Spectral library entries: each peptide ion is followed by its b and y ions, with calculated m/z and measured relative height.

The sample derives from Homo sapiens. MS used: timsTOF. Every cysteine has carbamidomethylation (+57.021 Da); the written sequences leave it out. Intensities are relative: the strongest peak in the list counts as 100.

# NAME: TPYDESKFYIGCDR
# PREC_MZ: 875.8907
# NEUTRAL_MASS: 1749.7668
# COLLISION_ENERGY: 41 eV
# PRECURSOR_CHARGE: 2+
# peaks
362.171 94.6 <b3>
477.198 74.3 <b4>
507.198 100.0 <y4>
620.282 51.4 <y5>
693.273 100.0 <b6>
783.345 93.3 <y6>
930.414 48.7 <y7>
1058.509 75.7 <y8>
1145.541 54.1 <y9>
1274.583 12.2 <y10>
1389.610 70.3 <y11>
END

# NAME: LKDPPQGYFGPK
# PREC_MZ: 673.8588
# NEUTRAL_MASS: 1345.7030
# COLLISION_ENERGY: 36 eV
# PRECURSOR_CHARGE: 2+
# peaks
357.213 31.3 <b3>
448.255 27.2 <y4>
454.266 51.0 <b4>
611.319 20.4 <y5>
668.340 62.6 <y6>
893.452 30.6 <y8>
899.462 6.8 <b8>
990.504 100.0 <y9>
1105.531 26.5 <y10>
END

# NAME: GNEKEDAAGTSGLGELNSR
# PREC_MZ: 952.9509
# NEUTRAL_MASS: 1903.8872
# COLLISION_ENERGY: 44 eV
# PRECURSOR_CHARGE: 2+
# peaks
301.114 70.5 <b3>
376.194 100.0 <y3>
673.279 42.6 <b6>
744.316 53.9 <b7>
815.353 46.9 <b8>
932.480 8.7 <y9>
973.422 62.6 <b10>
1090.549 37.4 <y11>
1161.586 48.7 <y12>
1230.560 21.7 <b13>
1232.623 10.4 <y13>
1347.650 40.9 <y14>
1476.693 53.0 <y15>
END

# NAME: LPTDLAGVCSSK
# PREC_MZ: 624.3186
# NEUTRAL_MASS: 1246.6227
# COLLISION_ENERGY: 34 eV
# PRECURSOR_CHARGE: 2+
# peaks
427.219 29.5 <b4>
481.208 55.3 <y4>
540.303 45.5 <b5>
637.297 100.0 <y6>
708.334 47.0 <y7>
821.419 50.8 <y8>
936.445 50.8 <y9>
1037.493 34.8 <y10>
1134.546 26.5 <y11>
END

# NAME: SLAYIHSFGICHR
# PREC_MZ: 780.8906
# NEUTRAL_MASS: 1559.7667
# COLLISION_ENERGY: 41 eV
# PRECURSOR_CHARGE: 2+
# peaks
548.308 65.5 <b5>
642.314 69.0 <y5>
685.367 48.7 <b6>
772.399 75.2 <b7>
789.382 62.0 <y6>
876.414 100.0 <y7>
919.467 68.2 <b8>
1013.473 38.9 <y8>
1089.573 53.1 <b10>
1126.557 46.0 <y9>
1386.662 30.1 <b12>
END

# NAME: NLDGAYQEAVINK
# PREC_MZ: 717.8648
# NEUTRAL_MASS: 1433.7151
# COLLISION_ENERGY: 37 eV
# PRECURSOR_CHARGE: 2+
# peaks
261.156 84.1 <y2>
343.161 32.6 <b3>
374.240 54.5 <y3>
471.220 39.4 <b5>
473.308 47.7 <y4>
544.345 71.2 <y5>
673.388 42.4 <y6>
801.446 18.2 <y7>
962.421 30.3 <b9>
964.510 66.7 <y8>
1035.547 75.0 <y9>
1092.568 100.0 <y10>
1207.595 52.3 <y11>
END

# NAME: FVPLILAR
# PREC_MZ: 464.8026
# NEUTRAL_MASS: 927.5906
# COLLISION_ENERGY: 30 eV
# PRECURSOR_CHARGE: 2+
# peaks
359.240 52.7 <y3>
472.324 39.0 <y4>
585.408 62.6 <y5>
682.461 100.0 <y6>
683.449 59.9 <b6>
781.529 29.7 <y7>
END

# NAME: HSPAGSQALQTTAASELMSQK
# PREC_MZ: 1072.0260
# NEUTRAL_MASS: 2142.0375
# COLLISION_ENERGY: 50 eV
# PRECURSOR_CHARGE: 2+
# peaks
606.328 20.5 <y5>
665.300 50.0 <b7>
736.337 100.0 <b8>
977.480 32.2 <b10>
1065.525 65.2 <y10>
1294.631 42.8 <y12>
END

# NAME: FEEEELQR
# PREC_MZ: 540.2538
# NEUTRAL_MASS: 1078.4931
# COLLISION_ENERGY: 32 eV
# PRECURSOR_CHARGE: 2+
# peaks
277.118 38.5 <b2>
303.178 6.9 <y2>
406.161 25.0 <b3>
416.262 40.5 <y3>
535.203 10.5 <b4>
545.304 64.2 <y4>
674.347 81.2 <y5>
803.389 100.0 <y6>
932.432 51.0 <y7>
END

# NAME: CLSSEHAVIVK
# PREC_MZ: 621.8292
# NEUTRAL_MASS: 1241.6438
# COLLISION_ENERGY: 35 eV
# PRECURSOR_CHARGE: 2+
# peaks
274.122 75.5 <b2>
359.265 44.5 <y3>
361.154 52.9 <b3>
448.186 31.6 <b4>
458.334 16.1 <y4>
529.371 63.2 <y5>
714.288 60.6 <b6>
785.325 28.4 <b7>
795.472 61.9 <y7>
882.504 5.8 <y8>
884.393 100.0 <b8>
969.536 6.5 <y9>
997.477 47.1 <b9>
1082.620 8.4 <y10>
END